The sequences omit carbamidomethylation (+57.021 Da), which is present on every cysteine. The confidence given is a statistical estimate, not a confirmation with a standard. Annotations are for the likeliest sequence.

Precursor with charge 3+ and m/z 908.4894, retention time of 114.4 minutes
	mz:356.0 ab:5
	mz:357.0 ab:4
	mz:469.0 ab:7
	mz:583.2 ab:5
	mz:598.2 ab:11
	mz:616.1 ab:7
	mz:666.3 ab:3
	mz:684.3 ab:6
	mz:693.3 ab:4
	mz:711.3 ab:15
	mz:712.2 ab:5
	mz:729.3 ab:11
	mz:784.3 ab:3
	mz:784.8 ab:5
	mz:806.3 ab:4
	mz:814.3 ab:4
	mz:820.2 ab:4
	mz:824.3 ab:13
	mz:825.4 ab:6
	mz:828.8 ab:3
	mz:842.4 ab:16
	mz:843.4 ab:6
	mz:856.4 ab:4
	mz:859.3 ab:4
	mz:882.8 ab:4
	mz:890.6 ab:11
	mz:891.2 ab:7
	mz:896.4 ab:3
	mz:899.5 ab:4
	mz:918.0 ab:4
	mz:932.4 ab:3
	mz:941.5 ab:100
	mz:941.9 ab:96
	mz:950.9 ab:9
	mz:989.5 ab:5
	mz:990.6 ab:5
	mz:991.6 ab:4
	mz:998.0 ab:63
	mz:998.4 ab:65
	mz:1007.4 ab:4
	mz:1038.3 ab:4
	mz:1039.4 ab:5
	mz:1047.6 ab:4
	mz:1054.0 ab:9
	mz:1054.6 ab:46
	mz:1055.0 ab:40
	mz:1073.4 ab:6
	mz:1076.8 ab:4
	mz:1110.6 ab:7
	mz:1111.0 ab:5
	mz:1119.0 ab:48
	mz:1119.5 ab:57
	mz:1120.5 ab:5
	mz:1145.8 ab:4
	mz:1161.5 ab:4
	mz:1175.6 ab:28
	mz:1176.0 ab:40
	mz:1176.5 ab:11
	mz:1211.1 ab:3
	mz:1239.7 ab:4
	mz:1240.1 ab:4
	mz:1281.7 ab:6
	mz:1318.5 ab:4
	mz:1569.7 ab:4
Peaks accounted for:
583.2 y5
1281.7 y12
941.5 y17^2
998.4 y18^2 +I
1054.6 y19^2 +L
1119.5 y20^2 +E
1176.0 y21^2 +L
1211.1 y22^2 +A
1239.7 y23^2 +G
616.1 b7
729.3 b8 +L
842.4 b9 +I
356.0 b5-H2O
598.2 b7-H2O
711.3 b8-H2O
824.3 b9-H2O
712.2 b8-H2O M+1
825.4 b9-H2O M+1
843.4 b9 M+1
Best hit: SASGALELIPYIQVTNLADALGELHK
Estimated confidence: 90%
PTMs: none | Monoisotopic mass: 2722.4541 Da | Mass error: -2.9 ppm | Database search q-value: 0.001 | Observed mass: 2722.446 Da | Residues whose order the peaks leave open: S1-S3, P10-V14, T15-L21, G22-K26

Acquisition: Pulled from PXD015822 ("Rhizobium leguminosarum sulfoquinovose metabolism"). The sample analysed here came from Rhizobium cf. leguminosarum. Sample details: material: whole cell lysate; treatment: sulfoquinovose. Digested with trypsin. Instrument = LTQ Orbitrap Elite; fragmentation = CID. Fragment masses are of low resolution, good to about 0.5 m/z.